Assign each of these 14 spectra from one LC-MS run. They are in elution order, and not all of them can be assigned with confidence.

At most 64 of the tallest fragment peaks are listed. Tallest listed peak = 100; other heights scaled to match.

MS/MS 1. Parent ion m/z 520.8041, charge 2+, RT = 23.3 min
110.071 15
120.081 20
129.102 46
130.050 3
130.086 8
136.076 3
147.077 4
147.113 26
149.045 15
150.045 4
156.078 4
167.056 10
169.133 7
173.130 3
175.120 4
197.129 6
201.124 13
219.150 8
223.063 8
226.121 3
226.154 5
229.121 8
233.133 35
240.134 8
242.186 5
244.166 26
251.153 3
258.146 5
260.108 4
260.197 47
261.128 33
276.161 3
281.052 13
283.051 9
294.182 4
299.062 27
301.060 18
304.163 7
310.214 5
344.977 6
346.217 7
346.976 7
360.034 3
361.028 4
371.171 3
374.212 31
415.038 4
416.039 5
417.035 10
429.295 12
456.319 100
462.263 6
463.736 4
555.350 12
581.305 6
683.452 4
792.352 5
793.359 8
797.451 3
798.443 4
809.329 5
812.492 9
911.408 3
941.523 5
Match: VEEKPLTPK
Match confidence: good
Identified fragments: 129.102 -> y(1)-H2O; 130.086 -> y(1)-NH3; 147.113 -> y(1); 201.124 -> a(2); 226.154 -> y(2)-H2O; 229.121 -> b(2); 244.166 -> y(2); 462.263 -> y(8)-H2O++; 555.350 -> y(5); 683.452 -> y(6); 797.451 -> b(7); 812.492 -> y(7); 941.523 -> y(8)

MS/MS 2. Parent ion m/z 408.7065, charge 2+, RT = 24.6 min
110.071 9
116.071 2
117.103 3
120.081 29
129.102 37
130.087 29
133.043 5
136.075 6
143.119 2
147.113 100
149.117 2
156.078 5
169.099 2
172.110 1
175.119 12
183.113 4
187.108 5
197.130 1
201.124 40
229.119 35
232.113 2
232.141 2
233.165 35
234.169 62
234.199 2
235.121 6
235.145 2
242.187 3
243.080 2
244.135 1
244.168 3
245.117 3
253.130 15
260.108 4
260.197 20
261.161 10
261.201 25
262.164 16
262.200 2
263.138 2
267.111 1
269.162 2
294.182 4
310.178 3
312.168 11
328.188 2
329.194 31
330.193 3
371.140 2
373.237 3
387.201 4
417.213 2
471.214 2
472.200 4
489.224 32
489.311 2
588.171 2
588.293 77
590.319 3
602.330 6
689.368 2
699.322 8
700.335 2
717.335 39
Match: VEVC[Carbamidomethyl]PGR
Match confidence: good
Identified fragments: 133.043 -> imm C(cam); 175.119 -> y(1); 201.124 -> a(2); 229.119 -> b(2); 232.141 -> y(2); 245.117 -> y(4)++; 310.178 -> b(3)-H2O; 312.168 -> y(3)-NH3; 328.188 -> b(3); 329.194 -> y(3); 471.214 -> y(4)-H2O; 472.200 -> y(4)-NH3; 489.224 -> y(4); 588.293 -> y(5); 699.322 -> y(6)-H2O; 717.335 -> y(6)

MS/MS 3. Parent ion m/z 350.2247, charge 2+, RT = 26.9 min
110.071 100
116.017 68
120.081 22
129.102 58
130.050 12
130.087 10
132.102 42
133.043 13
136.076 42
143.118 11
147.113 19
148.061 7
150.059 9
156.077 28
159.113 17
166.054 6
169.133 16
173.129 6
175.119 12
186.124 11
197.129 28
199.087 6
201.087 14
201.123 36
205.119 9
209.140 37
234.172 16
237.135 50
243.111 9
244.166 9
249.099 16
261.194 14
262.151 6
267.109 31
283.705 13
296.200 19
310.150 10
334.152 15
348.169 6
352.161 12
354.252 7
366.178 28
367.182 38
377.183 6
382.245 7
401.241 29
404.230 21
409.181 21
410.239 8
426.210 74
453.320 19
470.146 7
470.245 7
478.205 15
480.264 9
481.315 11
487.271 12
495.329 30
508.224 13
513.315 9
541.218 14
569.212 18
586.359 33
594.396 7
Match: none found

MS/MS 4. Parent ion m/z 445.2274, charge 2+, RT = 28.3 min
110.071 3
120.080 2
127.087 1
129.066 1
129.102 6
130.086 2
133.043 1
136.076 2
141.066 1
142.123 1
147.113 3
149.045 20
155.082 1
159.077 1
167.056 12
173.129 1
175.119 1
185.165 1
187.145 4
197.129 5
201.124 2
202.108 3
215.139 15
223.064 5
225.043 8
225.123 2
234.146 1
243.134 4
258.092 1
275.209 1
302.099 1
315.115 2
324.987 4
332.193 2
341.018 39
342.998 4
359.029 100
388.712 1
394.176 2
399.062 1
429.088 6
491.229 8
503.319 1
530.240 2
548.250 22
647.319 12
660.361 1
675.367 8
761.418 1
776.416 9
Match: ELVGPC[Carbamidomethyl]SK
Match confidence: good
Identified fragments: 129.102 -> y(1)-H2O; 130.086 -> y(1)-NH3; 133.043 -> imm C(cam); 147.113 -> y(1); 215.139 -> a(2); 225.123 -> b(2)-H2O; 234.146 -> y(2); 243.134 -> b(2); 315.115 -> int. GPC[Carbamidomethyl]; 394.176 -> y(3); 491.229 -> y(4); 530.240 -> y(5)-H2O; 548.250 -> y(5); 647.319 -> y(6)

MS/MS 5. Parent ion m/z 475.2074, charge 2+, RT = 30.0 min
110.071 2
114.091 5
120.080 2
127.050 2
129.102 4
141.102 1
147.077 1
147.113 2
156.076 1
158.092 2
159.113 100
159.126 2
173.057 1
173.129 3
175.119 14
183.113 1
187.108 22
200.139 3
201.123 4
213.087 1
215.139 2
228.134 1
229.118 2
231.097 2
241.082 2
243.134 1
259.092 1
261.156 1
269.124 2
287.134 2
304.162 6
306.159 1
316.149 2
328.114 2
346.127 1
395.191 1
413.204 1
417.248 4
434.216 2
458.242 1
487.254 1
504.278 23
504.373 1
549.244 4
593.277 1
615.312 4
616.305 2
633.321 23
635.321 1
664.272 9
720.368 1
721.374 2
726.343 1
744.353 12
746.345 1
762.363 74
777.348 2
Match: GDLDDQMR
Match confidence: good
Identified fragments: 158.092 -> y(1)-NH3; 173.057 -> b(2); 175.119 -> y(1); 306.159 -> y(2); 434.216 -> y(3); 549.244 -> y(4); 664.272 -> y(5); 777.348 -> y(6)

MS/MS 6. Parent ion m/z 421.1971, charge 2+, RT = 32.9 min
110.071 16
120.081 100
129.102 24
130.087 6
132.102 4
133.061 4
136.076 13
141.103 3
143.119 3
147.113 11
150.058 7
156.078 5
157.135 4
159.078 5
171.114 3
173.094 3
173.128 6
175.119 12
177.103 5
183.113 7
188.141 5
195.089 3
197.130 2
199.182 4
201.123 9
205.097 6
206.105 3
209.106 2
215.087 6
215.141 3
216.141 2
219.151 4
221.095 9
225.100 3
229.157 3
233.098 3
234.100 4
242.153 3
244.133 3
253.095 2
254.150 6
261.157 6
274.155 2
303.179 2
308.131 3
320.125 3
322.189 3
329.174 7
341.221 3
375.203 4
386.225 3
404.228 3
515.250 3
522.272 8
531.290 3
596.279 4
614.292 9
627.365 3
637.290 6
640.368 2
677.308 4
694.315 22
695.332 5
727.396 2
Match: FGDFNNK
Match confidence: good
Identified fragments: 120.081 -> imm F; 129.102 -> y(1)-H2O; 130.087 -> y(1)-NH3; 147.113 -> y(1); 177.103 -> a(2); 205.097 -> b(2); 244.133 -> y(2)-NH3; 261.157 -> y(2); 320.125 -> b(3); 375.203 -> y(3); 522.272 -> y(4); 637.290 -> y(5); 694.315 -> y(6)

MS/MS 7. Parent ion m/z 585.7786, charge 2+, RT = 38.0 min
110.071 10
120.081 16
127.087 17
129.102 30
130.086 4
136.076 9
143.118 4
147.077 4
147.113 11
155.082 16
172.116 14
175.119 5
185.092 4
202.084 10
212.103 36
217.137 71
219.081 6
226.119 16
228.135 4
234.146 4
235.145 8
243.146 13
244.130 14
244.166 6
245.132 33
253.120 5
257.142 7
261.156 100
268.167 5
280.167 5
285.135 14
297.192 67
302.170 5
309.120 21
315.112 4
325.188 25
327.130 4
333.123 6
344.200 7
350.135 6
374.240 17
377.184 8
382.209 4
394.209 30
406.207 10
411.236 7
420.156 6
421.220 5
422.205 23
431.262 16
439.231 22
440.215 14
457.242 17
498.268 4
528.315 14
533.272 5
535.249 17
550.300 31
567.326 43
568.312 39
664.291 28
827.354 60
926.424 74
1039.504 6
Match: MIVYEEGSSR
Match confidence: firm
Identified fragments: 136.076 -> imm Y; 175.119 -> y(1); 217.137 -> a(2); 245.132 -> b(2); 344.200 -> b(3); 406.207 -> y(4); 535.249 -> y(5); 664.291 -> y(6); 827.354 -> y(7); 926.424 -> y(8); 1039.504 -> y(9)

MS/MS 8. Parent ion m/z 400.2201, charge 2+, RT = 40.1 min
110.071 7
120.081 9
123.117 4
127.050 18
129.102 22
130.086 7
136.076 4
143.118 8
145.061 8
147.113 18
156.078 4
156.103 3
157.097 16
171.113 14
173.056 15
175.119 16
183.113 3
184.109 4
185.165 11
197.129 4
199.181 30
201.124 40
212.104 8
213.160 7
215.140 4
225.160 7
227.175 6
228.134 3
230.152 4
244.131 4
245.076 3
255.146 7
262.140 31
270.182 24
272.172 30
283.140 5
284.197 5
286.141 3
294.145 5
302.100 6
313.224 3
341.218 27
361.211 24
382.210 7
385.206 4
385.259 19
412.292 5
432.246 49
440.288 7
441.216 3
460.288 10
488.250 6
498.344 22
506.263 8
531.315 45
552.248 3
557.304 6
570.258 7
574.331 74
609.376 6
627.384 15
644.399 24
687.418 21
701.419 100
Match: GDELIPR
Match confidence: fair
Identified fragments: 145.061 -> a(2); 173.056 -> b(2); 175.119 -> y(1); 255.146 -> y(2)-NH3; 272.172 -> y(2); 302.100 -> b(3); 385.259 -> y(3); 498.344 -> y(4); 609.376 -> y(5)-H2O; 627.384 -> y(5)

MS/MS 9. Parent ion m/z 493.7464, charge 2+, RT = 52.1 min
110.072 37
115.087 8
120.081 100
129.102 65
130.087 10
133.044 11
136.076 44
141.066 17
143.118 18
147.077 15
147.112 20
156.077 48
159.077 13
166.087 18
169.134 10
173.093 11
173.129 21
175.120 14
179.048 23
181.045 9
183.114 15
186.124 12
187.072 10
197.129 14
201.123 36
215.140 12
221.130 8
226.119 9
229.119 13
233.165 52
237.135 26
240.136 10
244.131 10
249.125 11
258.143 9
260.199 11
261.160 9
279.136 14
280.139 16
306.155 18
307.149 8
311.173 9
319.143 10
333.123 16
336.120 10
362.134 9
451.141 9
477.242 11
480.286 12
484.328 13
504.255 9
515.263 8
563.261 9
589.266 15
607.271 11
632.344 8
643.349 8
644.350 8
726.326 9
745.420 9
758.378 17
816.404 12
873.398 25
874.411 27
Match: LDDYGYIK
Match confidence: good
Identified fragments: 129.102 -> y(1)-H2O; 130.087 -> y(1)-NH3; 136.076 -> imm Y; 147.112 -> y(1); 201.123 -> a(2); 229.119 -> b(2); 260.199 -> y(2); 480.286 -> y(4); 643.349 -> y(5); 758.378 -> y(6); 873.398 -> y(7)

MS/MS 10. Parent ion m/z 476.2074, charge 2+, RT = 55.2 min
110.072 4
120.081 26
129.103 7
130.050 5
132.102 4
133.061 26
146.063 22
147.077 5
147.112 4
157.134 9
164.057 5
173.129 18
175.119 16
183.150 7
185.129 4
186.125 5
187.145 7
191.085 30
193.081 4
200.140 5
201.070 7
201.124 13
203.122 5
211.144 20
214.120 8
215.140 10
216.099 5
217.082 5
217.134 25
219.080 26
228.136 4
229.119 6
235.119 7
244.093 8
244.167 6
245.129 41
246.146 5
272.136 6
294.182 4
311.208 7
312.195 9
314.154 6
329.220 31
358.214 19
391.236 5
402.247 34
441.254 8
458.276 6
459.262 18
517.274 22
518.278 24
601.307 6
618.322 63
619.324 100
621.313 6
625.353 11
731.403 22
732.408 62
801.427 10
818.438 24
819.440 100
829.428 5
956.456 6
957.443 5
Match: no reliable match

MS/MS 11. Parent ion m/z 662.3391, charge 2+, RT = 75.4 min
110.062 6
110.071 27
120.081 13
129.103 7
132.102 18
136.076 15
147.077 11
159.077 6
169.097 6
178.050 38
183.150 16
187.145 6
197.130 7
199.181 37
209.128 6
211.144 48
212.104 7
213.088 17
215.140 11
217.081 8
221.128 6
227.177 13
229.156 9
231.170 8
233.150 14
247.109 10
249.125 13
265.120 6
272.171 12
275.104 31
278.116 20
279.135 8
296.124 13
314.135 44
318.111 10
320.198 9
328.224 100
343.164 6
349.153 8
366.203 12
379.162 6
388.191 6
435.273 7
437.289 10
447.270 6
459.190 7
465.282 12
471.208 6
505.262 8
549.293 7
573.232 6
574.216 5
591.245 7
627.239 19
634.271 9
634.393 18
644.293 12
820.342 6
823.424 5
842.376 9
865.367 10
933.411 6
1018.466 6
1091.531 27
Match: no confident match

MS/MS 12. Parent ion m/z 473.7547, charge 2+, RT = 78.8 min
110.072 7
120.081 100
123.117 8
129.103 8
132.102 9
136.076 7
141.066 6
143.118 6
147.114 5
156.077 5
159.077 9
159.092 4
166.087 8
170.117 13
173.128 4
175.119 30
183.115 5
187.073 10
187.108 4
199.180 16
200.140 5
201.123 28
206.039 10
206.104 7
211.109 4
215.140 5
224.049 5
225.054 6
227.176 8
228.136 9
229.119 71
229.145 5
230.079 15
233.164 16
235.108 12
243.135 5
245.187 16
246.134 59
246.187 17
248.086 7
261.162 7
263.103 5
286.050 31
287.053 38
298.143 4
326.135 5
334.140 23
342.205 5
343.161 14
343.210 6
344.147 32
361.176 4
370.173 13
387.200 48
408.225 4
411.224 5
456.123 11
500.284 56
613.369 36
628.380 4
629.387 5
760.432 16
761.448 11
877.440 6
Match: ADFLLPDR
Match confidence: fair
Identified fragments: 120.081 -> imm F; 159.077 -> a(2); 175.119 -> y(1); 187.073 -> b(2); 334.140 -> b(3); 370.173 -> y(3)-NH3; 387.200 -> y(3); 500.284 -> y(4); 613.369 -> y(5); 760.432 -> y(6)

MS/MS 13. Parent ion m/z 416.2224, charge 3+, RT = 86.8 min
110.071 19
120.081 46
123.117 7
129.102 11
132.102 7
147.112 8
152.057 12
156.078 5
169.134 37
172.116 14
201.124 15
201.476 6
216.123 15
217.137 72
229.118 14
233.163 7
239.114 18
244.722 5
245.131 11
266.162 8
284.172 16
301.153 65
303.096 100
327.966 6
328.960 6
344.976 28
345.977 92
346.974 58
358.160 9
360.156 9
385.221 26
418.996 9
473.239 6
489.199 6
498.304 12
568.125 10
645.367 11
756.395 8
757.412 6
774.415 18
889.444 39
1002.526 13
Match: IMLDEFITHK
Match confidence: firm
Identified fragments: 110.071 -> imm H; 120.081 -> imm F; 129.102 -> y(1)-H2O; 147.112 -> y(1); 217.137 -> a(2); 245.131 -> b(2); 266.162 -> y(2)-H2O; 284.172 -> y(2); 358.160 -> int. LDE; 360.156 -> int. MLD; 385.221 -> y(3); 473.239 -> b(4); 489.199 -> int. MLDE; 498.304 -> y(4); 645.367 -> y(5); 756.395 -> y(6)-H2O; 774.415 -> y(6); 889.444 -> y(7); 1002.526 -> y(8)

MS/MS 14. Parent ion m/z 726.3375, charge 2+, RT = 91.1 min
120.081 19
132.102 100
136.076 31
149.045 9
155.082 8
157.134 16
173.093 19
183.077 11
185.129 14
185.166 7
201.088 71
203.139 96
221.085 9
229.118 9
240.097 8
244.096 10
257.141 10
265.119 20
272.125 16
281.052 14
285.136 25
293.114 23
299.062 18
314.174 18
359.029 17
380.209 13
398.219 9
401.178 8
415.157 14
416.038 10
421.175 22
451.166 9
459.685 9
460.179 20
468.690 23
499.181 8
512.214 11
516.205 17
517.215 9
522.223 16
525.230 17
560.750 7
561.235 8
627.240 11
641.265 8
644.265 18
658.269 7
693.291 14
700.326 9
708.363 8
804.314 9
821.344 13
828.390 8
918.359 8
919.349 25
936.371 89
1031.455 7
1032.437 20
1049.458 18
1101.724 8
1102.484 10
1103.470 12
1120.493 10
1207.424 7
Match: unassigned

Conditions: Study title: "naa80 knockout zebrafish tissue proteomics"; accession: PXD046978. The biological source of the sample is Danio rerio. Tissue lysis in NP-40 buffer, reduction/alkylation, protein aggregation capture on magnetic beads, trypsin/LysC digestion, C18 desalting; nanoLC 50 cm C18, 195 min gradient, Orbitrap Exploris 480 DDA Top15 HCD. Protease used: trypsin. Instrument and fragmentation method: Orbitrap Exploris 480, HCD.